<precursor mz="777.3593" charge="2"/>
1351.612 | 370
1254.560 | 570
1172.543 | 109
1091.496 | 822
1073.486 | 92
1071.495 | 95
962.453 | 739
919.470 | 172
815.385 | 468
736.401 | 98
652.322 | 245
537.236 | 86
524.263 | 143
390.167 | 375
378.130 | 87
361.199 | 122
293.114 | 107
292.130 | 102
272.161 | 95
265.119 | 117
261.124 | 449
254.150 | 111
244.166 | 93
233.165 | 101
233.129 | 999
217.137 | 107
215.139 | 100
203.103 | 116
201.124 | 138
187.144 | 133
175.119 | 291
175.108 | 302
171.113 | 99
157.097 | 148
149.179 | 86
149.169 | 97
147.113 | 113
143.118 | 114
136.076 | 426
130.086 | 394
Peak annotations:
136.076  immonium Y
175.108  a2+
175.119  y1+
203.103  b2+
233.129  int(PY-CO)
261.124  int(PY)
265.119  int(YE-CO)
272.161  a3+
292.130  int(YQ)
293.114  int(YE)
361.199  y2+
390.167  int(PYE)
524.263  y3+
537.236  int(PYEF)
652.322  y4+
815.385  y5+
962.453  y6+
1073.486  y7-H2O+
1091.496  y7+
1254.560  y8+
1351.612  y9+
Likeliest peptide: TTPYEFYQYWR 99%
Modifications: none; Error: +3.5 ppm; Intensity explained: 75%; Bond coverage: 9 of 10; Taxon: Fusobacterium nucleatum

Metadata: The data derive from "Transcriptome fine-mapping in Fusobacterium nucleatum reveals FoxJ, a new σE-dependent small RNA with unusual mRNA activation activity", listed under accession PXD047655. Species sampled: Fusobacterium nucleatum subsp. nucleatum ATCC 23726. Sample details: strain: ATCC 23726; material: cells; genome: NZ_CP028109.1. The sample was digested using trypsin. MS/MS on Orbitrap Fusion, fragmentation by HCD.